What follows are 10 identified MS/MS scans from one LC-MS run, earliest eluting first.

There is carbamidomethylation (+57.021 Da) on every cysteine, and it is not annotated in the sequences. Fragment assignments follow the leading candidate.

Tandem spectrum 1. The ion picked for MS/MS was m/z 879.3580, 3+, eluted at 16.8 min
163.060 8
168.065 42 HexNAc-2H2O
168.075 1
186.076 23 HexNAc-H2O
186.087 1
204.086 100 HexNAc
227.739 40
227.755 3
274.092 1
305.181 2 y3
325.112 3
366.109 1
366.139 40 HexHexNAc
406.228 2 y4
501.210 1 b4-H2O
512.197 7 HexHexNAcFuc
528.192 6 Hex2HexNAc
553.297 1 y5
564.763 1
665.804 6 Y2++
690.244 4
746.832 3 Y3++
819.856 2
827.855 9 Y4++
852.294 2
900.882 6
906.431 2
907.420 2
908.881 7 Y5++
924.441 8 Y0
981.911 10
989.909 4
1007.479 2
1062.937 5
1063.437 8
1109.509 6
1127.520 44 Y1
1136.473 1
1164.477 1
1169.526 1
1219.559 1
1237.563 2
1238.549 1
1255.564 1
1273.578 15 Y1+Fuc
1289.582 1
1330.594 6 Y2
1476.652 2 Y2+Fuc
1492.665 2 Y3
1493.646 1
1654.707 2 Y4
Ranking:
  EQNFTSAK carrying about 1712 Da of N-glycan of unsettled composition | 90%

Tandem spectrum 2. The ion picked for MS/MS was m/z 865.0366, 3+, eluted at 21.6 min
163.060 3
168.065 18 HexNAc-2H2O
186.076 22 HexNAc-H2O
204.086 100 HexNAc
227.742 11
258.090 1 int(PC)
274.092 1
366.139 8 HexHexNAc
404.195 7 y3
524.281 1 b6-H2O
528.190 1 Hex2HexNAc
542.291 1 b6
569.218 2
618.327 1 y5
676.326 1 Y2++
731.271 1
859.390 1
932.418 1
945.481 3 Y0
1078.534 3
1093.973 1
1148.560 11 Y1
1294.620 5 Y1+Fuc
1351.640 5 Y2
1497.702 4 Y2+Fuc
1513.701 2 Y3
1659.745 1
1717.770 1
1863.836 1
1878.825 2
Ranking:
  GGN(+1647.61)VTLPCK | 90%
Bond coverage: 2 of 8

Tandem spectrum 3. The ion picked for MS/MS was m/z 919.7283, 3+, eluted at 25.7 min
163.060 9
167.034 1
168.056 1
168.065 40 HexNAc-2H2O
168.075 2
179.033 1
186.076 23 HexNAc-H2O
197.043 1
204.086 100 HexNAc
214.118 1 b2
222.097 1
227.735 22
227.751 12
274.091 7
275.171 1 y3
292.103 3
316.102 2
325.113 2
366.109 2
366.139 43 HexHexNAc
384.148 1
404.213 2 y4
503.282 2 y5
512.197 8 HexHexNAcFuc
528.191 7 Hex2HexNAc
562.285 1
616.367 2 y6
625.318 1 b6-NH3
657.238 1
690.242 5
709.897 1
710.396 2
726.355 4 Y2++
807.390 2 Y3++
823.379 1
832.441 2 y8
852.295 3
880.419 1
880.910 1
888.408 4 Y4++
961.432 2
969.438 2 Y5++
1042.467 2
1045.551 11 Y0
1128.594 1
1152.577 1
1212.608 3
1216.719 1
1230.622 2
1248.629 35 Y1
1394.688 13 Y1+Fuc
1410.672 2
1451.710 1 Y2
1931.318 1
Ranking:
  NVTDLVEGAK with an N-glycan of about 1712 Da, composition not settled | 90%

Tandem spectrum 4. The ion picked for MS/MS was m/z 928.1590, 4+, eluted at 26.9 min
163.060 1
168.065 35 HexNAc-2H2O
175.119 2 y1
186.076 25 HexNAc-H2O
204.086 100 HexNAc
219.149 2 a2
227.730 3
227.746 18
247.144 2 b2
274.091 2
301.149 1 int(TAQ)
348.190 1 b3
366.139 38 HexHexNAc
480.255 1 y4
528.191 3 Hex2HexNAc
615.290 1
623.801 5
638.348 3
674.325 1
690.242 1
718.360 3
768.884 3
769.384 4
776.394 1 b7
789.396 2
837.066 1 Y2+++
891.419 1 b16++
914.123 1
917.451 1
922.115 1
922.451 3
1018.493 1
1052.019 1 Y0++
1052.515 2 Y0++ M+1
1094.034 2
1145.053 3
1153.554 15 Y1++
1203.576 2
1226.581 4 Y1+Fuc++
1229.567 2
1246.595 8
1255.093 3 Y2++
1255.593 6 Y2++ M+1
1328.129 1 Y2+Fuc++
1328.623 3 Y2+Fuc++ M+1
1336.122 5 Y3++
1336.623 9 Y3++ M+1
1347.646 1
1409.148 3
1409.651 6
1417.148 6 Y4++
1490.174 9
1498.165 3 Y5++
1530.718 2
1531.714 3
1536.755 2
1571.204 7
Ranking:
  VFTAQTQPHEEQLN(+1606.59)GTFR | 90%
Bond coverage: 6 of 17

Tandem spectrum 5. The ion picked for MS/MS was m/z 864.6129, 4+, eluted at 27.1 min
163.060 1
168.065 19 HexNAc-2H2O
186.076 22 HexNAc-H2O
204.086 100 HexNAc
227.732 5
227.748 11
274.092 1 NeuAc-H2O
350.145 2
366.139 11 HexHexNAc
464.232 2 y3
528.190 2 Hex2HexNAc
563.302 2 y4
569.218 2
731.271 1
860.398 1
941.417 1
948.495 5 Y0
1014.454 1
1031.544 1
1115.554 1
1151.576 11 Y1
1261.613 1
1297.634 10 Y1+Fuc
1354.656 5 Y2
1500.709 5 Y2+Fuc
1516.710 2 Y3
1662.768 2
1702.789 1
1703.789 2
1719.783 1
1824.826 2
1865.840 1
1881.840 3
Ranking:
  NATVVWMK with an N-glycan of about 2507 Da, composition not settled | 90%

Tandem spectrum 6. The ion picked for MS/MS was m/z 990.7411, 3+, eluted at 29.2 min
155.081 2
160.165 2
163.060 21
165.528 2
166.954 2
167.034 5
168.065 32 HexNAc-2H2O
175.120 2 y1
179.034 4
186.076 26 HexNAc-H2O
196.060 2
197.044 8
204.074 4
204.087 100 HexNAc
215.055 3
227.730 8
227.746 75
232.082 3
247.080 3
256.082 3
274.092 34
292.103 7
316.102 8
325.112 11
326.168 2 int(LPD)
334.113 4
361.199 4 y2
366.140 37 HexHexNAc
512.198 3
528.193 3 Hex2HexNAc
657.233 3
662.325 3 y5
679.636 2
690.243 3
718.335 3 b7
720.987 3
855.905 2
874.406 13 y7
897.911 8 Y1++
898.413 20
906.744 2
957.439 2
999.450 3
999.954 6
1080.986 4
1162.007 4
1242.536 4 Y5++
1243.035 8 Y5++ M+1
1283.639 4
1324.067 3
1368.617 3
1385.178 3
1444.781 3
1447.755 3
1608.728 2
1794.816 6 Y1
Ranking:
  SSSNQTLPDSVDWR plus an N-glycan near 1378 Da; its composition is open | 90%

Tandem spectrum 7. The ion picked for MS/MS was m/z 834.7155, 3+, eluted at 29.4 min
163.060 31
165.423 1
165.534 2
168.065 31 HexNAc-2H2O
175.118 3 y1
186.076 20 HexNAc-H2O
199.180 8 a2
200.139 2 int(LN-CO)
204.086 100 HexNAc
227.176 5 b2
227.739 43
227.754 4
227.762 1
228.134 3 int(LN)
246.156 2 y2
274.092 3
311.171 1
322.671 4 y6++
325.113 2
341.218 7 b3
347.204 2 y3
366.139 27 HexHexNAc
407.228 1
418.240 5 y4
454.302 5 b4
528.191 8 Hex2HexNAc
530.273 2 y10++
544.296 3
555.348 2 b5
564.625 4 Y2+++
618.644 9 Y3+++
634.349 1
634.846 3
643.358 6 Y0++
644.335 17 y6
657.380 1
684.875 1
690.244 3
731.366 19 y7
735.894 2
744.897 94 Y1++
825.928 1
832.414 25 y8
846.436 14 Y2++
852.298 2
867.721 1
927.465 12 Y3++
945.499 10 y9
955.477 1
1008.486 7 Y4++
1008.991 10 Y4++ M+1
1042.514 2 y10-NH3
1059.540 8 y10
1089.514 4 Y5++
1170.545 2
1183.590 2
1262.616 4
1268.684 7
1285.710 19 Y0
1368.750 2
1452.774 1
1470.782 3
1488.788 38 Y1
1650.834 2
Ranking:
  LLN(+1216.42)LTSPEATAR | 90%
Bond coverage: 9 of 11

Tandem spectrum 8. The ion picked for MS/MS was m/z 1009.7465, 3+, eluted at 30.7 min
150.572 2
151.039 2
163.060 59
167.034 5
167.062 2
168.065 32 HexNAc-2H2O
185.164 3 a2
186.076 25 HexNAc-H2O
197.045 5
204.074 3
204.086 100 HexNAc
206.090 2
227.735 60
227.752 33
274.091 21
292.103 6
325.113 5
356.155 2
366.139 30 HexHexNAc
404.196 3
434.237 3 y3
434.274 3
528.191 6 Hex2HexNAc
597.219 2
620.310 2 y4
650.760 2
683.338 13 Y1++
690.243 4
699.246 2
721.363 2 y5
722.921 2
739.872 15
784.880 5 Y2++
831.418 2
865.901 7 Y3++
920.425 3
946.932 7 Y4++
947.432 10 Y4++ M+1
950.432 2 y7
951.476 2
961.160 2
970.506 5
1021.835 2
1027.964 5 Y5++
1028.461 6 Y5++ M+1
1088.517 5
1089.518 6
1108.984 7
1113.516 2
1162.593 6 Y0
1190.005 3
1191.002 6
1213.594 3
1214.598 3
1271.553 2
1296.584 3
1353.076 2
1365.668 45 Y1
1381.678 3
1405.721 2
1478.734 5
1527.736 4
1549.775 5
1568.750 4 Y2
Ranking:
  VINDTWTWK carrying about 1865 Da of N-glycan of unsettled composition | 90%

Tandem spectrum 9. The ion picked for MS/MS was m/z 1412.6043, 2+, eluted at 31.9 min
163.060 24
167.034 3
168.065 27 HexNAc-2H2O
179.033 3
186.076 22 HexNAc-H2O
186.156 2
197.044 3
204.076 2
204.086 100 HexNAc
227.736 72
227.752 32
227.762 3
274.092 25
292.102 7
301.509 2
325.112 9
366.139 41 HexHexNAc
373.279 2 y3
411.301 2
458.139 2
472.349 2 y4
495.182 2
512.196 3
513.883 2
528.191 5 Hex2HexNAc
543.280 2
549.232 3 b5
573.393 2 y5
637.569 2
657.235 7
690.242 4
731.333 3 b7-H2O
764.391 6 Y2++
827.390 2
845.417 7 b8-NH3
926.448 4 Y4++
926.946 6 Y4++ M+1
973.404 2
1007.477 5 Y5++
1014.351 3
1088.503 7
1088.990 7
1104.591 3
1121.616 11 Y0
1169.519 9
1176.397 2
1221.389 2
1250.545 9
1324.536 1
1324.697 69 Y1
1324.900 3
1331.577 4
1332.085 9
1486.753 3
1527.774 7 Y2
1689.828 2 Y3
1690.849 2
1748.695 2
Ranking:
  SAENFTVLIK, glycosylated (about 1703 Da of glycan, composition uncertain) | 90%

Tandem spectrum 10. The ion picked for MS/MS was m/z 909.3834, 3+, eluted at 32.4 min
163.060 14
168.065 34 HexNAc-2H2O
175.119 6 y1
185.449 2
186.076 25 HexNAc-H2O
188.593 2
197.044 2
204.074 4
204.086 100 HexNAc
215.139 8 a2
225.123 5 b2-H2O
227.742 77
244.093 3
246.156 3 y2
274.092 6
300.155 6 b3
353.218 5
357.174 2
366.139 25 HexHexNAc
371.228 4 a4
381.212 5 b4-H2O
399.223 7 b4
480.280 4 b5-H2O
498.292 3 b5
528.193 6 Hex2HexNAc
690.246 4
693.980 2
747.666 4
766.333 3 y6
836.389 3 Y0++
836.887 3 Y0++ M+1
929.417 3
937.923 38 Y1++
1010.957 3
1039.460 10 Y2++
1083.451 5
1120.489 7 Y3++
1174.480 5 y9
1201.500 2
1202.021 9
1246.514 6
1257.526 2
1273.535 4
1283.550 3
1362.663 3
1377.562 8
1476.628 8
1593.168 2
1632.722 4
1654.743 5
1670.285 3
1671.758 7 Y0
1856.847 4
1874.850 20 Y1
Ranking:
  ELGVVMYNCSCLAR with an N-glycan of about 1054 Da, composition not settled | 90%

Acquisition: Protease for the digest: trypsin. Acquired with HCD fragmentation.